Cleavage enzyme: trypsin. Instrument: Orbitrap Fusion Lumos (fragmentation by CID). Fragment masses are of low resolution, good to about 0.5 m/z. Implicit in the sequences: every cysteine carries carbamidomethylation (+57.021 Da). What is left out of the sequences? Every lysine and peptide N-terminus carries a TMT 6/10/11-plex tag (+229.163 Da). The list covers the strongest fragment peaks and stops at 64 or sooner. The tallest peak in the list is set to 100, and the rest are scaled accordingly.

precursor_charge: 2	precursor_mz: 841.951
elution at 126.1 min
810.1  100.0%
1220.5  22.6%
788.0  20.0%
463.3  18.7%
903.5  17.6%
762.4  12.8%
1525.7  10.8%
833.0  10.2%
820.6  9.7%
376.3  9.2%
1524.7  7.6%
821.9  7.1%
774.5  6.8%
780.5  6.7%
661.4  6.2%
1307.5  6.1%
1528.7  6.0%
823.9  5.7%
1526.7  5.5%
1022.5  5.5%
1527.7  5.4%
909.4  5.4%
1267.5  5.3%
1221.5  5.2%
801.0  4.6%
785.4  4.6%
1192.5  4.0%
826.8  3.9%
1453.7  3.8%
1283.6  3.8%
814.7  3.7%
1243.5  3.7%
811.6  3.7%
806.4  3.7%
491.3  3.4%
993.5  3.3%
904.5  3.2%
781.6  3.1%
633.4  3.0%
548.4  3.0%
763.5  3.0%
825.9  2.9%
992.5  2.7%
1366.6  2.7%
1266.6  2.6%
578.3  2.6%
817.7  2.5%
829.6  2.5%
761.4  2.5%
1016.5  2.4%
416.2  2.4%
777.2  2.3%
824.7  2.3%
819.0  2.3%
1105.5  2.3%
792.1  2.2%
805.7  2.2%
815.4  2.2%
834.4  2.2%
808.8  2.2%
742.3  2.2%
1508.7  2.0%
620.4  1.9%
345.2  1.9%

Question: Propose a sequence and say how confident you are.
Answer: SSSGLLEW(+15.99)DSK (confidence 0.90)

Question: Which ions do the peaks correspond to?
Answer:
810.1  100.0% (?)
1220.5  22.6% (b9)
788.0  20.0% (?)
463.3  18.7% (y2)
903.5  17.6% (b7)
762.4  12.8% (y4-H2O)
1525.7  10.8% (?)
833.0  10.2% (precursor-H2O 2+)
820.6  9.7% (?)
376.3  9.2% (y1 or a2)
1524.7  7.6% (?)
821.9  7.1% (?)
774.5  6.8% (b6)
780.5  6.7% (y4)
661.4  6.2% (b5)
1307.5  6.1% (b10)
1528.7  6.0% (?)
823.9  5.7% (?)
1526.7  5.5% (?)
1022.5  5.5% (y6)
1527.7  5.4% (?)
909.4  5.4% (y5)
1267.5  5.3% (?)
1221.5  5.2% (b9 iso1)
801.0  4.6% (?)
785.4  4.6% (?)
1192.5  4.0% (?)
826.8  3.9% (?)
1453.7  3.8% (?)
1283.6  3.8% (?)
814.7  3.7% (?)
1243.5  3.7% (?)
811.6  3.7% (?)
806.4  3.7% (?)
491.3  3.4% (b3)
993.5  3.3% (?)
904.5  3.2% (b7 iso1)
781.6  3.1% (y4 iso1)
633.4  3.0% (a5)
548.4  3.0% (b4)
763.5  3.0% (?)
825.9  2.9% (?)
992.5  2.7% (?)
1366.6  2.7% (y10)
1266.6  2.6% (?)
578.3  2.6% (y3)
817.7  2.5% (?)
829.6  2.5% (?)
761.4  2.5% (?)
1016.5  2.4% (?)
416.2  2.4% (?)
777.2  2.3% (?)
824.7  2.3% (?)
819.0  2.3% (?)
1105.5  2.3% (b8)
792.1  2.2% (?)
805.7  2.2% (?)
815.4  2.2% (?)
834.4  2.2% (?)
808.8  2.2% (?)
742.3  2.2% (?)
1508.7  2.0% (?)
620.4  1.9% (?)
345.2  1.9% (?)